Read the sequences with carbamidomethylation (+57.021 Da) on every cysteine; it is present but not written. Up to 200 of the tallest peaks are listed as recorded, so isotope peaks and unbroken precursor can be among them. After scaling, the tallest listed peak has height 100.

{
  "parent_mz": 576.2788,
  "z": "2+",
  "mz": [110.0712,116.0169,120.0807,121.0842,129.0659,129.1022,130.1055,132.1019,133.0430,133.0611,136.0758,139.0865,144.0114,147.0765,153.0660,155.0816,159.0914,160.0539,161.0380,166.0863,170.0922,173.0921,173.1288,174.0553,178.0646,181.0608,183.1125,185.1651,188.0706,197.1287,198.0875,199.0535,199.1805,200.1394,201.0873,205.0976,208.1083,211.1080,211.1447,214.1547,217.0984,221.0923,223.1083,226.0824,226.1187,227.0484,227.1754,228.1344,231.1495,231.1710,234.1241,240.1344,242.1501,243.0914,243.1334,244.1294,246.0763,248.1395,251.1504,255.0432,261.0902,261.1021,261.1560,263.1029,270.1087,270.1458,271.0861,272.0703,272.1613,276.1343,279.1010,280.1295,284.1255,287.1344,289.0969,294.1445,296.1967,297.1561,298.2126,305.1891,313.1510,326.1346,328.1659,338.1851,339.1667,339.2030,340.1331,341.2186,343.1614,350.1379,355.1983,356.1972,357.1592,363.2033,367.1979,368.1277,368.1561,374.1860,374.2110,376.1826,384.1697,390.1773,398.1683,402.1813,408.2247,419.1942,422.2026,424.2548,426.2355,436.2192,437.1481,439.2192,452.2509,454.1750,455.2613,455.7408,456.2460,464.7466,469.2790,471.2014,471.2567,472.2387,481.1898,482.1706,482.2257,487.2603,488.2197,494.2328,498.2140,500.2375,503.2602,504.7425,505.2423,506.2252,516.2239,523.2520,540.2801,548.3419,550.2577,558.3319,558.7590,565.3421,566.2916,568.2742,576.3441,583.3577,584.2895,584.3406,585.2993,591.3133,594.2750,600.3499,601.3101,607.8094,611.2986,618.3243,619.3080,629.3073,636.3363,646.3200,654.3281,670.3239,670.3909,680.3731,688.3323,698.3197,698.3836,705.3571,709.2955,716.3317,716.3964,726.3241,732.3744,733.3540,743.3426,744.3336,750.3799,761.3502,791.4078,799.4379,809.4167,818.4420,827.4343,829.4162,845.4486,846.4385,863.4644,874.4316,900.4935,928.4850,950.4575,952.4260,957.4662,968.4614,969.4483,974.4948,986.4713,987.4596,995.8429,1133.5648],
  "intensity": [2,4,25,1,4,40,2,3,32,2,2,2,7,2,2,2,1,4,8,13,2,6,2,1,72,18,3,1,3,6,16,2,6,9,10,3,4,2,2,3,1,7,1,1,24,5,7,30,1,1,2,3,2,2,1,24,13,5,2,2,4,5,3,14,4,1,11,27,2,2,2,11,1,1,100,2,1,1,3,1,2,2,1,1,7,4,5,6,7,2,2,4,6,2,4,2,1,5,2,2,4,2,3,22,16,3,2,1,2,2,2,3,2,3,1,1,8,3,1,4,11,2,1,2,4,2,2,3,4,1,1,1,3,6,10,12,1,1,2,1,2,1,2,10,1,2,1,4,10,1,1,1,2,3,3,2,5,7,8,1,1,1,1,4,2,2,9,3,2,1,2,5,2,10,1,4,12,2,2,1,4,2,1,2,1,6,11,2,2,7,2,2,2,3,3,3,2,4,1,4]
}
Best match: CQINLDKNF (confidence 0.99)
Calculated mass: 1150.5441 Da
Cleavages seen: 7 of 8
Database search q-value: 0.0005
Protein match: Splicing factor U2AF 65 kDa subunit (uaf-1, P90978)
Position in protein: 224-232
Identified fragments:
289.0969,b2+
133.0430,a1+
228.1344,int(IN)
272.0703,b2-NH3+
120.0807,immonium F
244.1294,int(DK)
402.1813,b3+
408.2247,y3+
263.1029,y2-NH3+
166.0863,y1+
523.2520,y4+
750.3799,y6+
271.0861,b2-H2O+
863.4644,y7+
471.2567,int(NLDK)
280.1295,y2+
516.2239,b4+
733.3540,y6-NH3+
200.1394,int(IN-CO)
456.2460,int(INLD)
636.3363,y5+
343.1614,int(NLD)
629.3073,b5+
846.4385,y7-NH3+
506.2252,y4-NH3+
341.2186,int(INL)
619.3080,y5-NH3+
374.1860,a3+
726.3241,b6-H2O+
261.1021,a2+
744.3336,b6+
384.1697,b3-H2O+
498.2140,b4-H2O+
968.4614,b8-H2O+
969.4483,b8-NH3+
505.2423,y4-H2O+
214.1547,int(QI-CO)
611.2986,b5-H2O+
974.4948,y8-NH3+
986.4713,b8+
487.2603,y8-H2O++
601.3101,a5+
242.1501,int(QI)
732.3744,y6-H2O+
618.3243,y5-H2O+
845.4486,y7-H2O+
121.0842,immonium F M+1
469.2790,int(QINL)

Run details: The sample originates from Caenorhabditis elegans. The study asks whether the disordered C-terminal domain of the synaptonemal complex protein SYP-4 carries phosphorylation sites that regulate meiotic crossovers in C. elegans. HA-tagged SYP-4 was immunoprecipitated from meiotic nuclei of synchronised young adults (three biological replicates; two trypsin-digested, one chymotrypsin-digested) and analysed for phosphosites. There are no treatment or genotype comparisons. Experimental condition: strain: syp-4::ha(ie29); gfp::cosa-1(meIs8); genotype: HA-tagged SYP-4, GFP-tagged COSA-1; material: meiotic nuclei from germline; time: young adult (48 hours after L1); medium: peptone-enriched nematode growth medium with E. coli OP50; treatment: bait: anti-HA antibody (SYP-4::HA); extract: anti-HA immunoprecipitation, in-gel digestion. Digestion of the proteins employed chymotrypsin.